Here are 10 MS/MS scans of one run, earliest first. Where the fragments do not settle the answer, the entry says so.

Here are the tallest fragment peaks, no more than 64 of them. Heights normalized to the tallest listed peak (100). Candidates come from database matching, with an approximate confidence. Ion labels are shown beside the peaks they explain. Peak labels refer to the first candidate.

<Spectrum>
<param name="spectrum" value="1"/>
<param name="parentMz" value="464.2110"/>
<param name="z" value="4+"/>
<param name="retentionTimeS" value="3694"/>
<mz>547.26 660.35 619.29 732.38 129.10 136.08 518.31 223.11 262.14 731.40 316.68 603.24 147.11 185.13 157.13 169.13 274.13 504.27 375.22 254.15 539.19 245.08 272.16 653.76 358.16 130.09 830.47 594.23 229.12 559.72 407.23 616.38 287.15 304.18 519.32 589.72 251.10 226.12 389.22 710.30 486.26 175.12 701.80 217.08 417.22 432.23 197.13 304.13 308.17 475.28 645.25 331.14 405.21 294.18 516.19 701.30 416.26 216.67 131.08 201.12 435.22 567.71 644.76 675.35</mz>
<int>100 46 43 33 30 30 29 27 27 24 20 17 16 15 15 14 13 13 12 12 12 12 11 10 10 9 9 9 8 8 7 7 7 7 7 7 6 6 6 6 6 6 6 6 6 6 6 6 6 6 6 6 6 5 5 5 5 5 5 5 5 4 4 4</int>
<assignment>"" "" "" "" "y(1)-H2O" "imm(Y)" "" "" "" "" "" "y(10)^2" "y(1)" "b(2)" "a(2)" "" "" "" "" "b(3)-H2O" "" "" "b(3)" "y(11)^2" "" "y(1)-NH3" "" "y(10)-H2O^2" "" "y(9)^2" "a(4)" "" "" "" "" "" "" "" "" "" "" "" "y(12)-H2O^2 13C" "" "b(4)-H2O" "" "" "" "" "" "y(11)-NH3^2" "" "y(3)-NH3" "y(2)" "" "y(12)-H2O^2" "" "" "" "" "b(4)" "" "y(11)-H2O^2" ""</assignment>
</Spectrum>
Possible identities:
  LASYLTSAESQENQFK with a calcium ion in place of two protons (+37.947 Da) (unlocalised), fairly confident
Protein's organism: Streptococcus mutans

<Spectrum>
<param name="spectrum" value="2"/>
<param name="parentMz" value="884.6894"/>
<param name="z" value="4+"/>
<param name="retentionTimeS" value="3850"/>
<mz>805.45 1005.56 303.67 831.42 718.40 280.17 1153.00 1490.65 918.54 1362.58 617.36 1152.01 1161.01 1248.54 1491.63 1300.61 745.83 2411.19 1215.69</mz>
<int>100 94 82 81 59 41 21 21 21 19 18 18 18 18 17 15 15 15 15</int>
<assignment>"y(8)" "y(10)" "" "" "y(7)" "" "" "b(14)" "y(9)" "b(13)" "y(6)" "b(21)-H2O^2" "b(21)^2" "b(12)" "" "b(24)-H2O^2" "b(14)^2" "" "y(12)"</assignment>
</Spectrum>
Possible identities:
  KAQQSSSSQSNN(deam)NQPPKFEMTPISLSTAQTVAK, doubtful
  KAQQSSSSQSN(deam)NNQPPKFEMTPISLSTAQTVAK, doubtful
  KAQQ(deam)SSSSQSNNNQPPKFEMTPISLSTAQTVAK, doubtful
  KAQ(deam)QSSSSQSNNNQPPKFEMTPISLSTAQTVAK, doubtful
The peaks do not settle the modification site.

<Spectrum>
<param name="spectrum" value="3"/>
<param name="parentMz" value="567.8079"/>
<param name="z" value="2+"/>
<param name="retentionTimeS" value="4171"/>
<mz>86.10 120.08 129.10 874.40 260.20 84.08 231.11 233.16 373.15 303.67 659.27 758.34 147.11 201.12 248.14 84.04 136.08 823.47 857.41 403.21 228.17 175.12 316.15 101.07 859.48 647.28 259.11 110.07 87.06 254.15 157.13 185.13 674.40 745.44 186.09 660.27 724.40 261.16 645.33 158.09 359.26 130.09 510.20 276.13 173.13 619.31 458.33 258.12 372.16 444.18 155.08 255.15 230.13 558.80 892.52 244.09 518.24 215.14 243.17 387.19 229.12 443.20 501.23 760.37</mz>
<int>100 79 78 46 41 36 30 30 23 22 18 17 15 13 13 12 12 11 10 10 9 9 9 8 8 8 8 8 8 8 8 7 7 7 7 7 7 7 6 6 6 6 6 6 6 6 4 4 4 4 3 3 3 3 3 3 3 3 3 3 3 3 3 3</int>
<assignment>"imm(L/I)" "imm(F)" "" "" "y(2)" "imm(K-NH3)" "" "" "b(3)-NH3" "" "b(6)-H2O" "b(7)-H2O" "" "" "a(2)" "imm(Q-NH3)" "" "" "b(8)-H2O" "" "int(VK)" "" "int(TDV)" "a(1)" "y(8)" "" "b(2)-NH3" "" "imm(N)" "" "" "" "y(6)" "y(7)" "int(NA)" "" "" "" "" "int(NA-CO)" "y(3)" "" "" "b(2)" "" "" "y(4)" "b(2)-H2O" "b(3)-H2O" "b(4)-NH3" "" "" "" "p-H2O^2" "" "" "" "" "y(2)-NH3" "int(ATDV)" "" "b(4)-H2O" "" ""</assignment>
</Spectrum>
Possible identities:
  QFNATDVVKL, confident
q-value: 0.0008 | Protein's organism: Streptococcus mutans

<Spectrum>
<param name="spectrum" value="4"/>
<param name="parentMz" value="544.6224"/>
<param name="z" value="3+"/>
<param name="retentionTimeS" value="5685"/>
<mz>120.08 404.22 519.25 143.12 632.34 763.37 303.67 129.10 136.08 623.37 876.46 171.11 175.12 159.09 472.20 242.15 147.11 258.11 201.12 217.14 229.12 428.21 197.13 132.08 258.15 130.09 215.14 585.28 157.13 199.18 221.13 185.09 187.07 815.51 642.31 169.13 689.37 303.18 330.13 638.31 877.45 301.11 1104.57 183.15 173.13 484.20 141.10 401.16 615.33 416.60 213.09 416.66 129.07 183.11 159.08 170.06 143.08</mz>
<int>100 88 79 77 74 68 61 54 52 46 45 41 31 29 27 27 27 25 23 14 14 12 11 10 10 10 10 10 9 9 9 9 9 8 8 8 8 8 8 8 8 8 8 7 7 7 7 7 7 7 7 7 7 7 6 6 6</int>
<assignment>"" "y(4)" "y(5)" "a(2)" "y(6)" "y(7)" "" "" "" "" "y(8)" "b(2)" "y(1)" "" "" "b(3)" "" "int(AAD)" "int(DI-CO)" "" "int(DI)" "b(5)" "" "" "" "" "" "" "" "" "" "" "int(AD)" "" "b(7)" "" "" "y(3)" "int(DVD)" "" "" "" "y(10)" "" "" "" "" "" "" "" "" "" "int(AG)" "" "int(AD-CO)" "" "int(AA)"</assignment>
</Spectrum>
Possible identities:
  AVAADVDILMIDTAGR isolated at M+1, confident
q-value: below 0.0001 | Protein's organism: Streptococcus mutans

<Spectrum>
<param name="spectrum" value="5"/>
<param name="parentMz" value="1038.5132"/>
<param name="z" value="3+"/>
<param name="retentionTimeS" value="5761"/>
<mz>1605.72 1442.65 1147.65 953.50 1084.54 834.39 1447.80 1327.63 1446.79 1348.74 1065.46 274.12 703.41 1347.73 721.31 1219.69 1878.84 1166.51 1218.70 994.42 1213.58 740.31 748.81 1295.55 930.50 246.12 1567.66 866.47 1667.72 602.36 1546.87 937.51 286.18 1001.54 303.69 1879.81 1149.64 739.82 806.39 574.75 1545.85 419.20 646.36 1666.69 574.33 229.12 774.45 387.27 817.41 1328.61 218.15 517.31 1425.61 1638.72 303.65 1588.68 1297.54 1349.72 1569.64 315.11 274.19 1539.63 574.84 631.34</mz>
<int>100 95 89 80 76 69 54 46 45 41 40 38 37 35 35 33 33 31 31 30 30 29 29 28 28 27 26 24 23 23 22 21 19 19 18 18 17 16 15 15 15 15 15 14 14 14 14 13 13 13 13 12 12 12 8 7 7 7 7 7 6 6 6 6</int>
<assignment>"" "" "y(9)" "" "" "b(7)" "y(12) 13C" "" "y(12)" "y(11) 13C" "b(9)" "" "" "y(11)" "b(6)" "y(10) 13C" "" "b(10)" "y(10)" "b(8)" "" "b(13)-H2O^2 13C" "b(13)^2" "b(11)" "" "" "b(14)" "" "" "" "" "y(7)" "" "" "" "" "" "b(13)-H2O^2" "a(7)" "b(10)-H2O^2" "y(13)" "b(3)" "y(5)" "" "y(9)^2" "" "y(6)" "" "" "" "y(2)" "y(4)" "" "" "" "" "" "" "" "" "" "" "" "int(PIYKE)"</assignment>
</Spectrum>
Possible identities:
  RFDNGMIC(cam)ATENSAVVEAPIYKEWLAK isolated at M+1, fairly confident
Protein's organism: Streptococcus mutans

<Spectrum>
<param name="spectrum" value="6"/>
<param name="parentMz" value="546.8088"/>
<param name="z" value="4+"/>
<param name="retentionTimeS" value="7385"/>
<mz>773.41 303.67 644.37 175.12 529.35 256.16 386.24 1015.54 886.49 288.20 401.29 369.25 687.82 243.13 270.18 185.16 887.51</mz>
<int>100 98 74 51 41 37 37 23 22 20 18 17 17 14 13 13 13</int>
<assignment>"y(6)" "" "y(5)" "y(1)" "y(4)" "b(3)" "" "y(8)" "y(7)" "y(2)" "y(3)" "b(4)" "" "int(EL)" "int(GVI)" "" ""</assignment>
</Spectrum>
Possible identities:
  VGVIVSSGIGGLQELEDQIIR isolated at M+2, confident
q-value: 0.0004 | Protein's organism: Streptococcus mutans

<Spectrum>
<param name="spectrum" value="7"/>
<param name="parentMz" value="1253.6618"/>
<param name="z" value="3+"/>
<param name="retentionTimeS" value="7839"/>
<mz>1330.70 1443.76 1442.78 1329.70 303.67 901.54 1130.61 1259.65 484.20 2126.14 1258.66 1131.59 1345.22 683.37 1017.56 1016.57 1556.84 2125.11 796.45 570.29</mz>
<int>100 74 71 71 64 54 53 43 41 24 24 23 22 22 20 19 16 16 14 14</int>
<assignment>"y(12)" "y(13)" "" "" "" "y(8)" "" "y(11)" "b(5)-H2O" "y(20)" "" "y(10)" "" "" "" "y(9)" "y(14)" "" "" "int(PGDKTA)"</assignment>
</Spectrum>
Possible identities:
  IDGESILDNISFTLNPGDKTAIIAQN(deam)DIQSTALIR isolated at M+1, doubtful
  IDGESILDNISFTLNPGDKTAIIAQNDIQSTALIR isolated at M+2, doubtful
Either deamidation, or the instrument picked a heavier isotope.

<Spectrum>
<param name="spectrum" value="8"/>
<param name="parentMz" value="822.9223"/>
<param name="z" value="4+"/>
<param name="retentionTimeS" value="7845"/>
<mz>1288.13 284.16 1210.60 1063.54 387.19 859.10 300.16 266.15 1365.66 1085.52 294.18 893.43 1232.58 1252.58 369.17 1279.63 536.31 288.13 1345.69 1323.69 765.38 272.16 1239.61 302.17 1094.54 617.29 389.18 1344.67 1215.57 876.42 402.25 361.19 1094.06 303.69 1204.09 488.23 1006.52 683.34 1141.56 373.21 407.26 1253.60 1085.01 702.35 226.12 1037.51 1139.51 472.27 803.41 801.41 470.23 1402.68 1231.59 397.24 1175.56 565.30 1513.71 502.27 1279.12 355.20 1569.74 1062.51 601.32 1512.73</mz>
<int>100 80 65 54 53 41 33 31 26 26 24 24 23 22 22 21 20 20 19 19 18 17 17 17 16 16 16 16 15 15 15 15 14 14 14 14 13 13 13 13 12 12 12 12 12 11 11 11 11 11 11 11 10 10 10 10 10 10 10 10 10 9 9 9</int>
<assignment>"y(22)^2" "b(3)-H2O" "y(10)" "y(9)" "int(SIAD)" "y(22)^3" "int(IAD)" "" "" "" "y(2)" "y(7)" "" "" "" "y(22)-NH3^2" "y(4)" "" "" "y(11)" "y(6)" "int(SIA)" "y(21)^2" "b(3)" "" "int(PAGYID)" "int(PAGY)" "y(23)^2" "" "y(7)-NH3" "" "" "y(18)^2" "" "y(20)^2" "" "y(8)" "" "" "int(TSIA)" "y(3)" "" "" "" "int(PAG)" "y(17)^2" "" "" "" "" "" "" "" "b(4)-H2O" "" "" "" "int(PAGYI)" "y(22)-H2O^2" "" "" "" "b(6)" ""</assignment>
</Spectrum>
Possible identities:
  ITSIADIPAGYIDKENELIFGIQNDELFK with a sodium ion in place of a proton (+21.982 Da) (unlocalised), fairly confident
Protein's organism: Streptococcus mutans

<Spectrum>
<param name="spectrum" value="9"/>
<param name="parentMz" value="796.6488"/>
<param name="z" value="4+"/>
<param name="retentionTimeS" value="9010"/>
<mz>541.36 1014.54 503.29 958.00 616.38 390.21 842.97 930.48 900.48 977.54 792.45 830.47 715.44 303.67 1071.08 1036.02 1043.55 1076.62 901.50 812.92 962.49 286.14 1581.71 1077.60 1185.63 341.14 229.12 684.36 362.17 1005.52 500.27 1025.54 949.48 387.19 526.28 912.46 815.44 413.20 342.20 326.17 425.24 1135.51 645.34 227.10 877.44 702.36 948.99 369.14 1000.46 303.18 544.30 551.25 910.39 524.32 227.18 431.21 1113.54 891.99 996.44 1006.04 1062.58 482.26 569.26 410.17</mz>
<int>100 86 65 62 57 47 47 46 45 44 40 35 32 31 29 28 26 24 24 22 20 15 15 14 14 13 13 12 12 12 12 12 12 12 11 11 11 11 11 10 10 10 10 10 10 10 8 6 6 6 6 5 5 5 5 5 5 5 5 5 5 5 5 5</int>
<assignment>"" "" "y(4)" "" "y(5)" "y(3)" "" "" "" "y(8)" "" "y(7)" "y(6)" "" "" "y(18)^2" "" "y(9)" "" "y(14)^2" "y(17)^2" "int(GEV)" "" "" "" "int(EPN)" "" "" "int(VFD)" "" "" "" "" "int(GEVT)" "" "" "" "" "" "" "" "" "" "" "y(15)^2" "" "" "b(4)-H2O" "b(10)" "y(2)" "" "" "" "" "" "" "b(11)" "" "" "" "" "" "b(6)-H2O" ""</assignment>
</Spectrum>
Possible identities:
  EAGEVTLNDAIFGIEPNESVVFDVIISQR + a sodium ion in place of a proton (+21.982 Da) (site open), tentative

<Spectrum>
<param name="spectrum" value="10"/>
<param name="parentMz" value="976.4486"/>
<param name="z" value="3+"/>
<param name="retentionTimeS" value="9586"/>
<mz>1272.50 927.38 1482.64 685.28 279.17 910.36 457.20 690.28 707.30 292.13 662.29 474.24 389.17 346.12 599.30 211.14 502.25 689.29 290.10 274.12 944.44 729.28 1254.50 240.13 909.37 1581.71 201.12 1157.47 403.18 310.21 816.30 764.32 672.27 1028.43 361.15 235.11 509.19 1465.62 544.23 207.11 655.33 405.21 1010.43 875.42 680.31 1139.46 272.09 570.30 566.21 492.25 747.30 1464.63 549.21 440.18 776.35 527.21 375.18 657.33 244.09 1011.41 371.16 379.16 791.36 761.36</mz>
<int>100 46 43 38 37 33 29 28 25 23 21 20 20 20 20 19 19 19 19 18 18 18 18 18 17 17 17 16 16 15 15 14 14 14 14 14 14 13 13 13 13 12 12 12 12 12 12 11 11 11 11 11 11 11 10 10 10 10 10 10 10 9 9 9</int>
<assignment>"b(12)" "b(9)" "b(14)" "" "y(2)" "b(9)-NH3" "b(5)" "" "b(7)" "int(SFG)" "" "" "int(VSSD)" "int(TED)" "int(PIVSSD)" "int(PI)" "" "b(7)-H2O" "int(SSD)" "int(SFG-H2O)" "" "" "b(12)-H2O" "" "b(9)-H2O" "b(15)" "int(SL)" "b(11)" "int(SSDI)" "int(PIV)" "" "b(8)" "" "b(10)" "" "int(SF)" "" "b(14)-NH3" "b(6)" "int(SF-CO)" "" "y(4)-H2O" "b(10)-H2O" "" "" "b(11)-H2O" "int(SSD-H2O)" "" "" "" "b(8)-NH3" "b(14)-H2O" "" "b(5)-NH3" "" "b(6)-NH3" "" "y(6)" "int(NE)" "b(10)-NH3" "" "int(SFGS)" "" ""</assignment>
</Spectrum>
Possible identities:
  AAANESYGYTEDPIVSSDIVGMSFGSLF, confident
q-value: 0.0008 | Protein's organism: Streptococcus mutans

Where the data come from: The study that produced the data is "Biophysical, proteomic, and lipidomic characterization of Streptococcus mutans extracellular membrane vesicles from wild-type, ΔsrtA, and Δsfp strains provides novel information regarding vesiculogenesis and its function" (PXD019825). The sample originates from Streptococcus mutans serotype C. The sample: material: cytoplasmic membrane; medium: Terleckyj defined medium; genotype: wild type. The sample was digested using trypsin. What were the spectra measured on? Q Exactive HF.